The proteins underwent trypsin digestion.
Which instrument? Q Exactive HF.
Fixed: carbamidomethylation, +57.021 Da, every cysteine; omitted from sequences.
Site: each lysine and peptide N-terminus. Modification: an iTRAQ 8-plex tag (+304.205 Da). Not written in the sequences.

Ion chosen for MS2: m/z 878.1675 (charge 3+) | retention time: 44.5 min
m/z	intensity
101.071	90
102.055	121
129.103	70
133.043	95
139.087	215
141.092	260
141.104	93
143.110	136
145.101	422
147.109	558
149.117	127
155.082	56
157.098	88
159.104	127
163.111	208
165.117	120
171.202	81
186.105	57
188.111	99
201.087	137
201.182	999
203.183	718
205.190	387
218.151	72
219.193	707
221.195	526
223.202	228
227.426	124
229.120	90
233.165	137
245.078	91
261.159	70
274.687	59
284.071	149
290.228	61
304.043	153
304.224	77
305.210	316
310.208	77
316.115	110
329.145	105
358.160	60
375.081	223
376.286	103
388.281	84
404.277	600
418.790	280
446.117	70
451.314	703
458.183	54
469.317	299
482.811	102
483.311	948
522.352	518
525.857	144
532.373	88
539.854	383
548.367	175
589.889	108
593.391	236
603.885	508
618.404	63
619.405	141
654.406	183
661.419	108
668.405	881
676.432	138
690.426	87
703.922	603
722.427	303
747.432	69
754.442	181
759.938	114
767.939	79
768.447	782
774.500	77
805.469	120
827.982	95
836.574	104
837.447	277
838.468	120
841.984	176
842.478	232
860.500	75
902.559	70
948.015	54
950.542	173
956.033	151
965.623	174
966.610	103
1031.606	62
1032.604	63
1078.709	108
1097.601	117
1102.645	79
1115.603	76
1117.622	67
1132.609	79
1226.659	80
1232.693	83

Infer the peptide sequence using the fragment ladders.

The 3+ precursor ion, m/z 878.1675, has neutral mass 2631.481 Da.

Start at 19.018 (water plus a proton) and follow the y series from the C-terminus:
y1 451.314: +432.296 = K(+304.21)
y2 522.352: +71.038 = A
y3 593.391: +71.039 = A
y4 722.427: +129.036 = E
y5 837.447: +115.020 = D
y6 950.542: +113.095 = L/I
y7 1097.601: +147.059 = F
y8 1226.659: +129.058 = E
The whole peptide (MH+) lies 1405.83 above the last y ion, matching residues left unassigned

b series (read from the N-terminus; start 1.007, a proton):
b1 404.277: +403.270 = V with the terminal +304.21
b2 836.574: +432.297 = K(+304.21)
b3 965.623: +129.049 = E
b4 1078.709: +113.086 = L/I

Between the cleavages of b 1078.709 and y 1226.659, by the precursor mass: 328.13 = residues left unassigned

So far the sequence reads VKEL<328.13>EFLDEAAK, with masses in place of the unread parts. Any L could be I.

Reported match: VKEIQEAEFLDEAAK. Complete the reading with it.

QEA weighs 328.138, for the gap of 328.13.
Total: 2631.489 Da calculated, 2631.481 Da from the precursor.

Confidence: high
Annotation: b3++ (483.311) | b6++ (668.405) | b8++ (768.447) | y1 (451.314) | b7++ (703.922) | b1 (404.277) | y2 (522.352) | b5++ (603.885) | b4++ (539.854) | intact tag (305.210) | y4 (722.427) | b2++ (418.790) | y5 (837.447) | y3 (593.391) | b9++ (841.984) | b3 (965.623) | y6 (950.542) | b11++ (956.033) | internal FL-CO (233.165) | internal EA (201.087) | imm(E) (102.055) | y7 (1097.601) | b8-NH3++ (759.938) | internal DEA (316.115) | b4 (1078.709) | internal QEA (329.145) | b2 (836.574) | a1 (376.286) | imm(Q) (101.071) | y8 (1226.659) | internal FL (261.159) | internal LDE (358.160) | internal QEAE (458.183)